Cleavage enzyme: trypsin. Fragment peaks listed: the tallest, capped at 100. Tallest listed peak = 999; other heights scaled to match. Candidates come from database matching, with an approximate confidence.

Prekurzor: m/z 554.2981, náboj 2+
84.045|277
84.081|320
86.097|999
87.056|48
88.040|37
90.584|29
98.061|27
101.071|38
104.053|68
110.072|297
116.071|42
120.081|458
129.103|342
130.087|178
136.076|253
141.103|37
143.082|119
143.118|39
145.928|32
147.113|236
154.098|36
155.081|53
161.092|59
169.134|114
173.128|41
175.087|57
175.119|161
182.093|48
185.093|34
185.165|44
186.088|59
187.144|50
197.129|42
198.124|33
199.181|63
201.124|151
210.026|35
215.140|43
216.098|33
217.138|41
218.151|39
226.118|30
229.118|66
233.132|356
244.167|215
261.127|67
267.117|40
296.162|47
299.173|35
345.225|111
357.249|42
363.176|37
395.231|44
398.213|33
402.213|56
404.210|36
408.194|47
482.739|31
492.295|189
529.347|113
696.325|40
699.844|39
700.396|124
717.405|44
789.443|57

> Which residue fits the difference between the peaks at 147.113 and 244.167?
Subtraction gives 97.054, which matches the residue mass of proline (P) (97.053).

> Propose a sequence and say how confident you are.
  M[Oxidation]LFGTGQLPK: strong

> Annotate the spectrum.
86.097 immonium L/I, 120.081 immonium F, 233.132 a2+, 129.103 y1-H2O+, 84.081 immonium K-NH3, 84.045 immonium Q-NH3, 147.113 y1+, 244.167 y2+, 130.087 y1-NH3+, 700.396 y7+, 104.053 immonium M, 261.127 b2+, 408.194 b3+, 357.249 y3+, 197.129 b2-CH4SO+, 101.071 immonium Q, 299.173 internal GQL, 216.098 internal GTG

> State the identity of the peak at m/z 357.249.
mz=357.249; ion=y3+; description=the last 3 residues (LPK), charge 1+

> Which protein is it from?
Serine--tRNA ligase (serS, P56458, Helicobacter pylori), residues 204 to 213.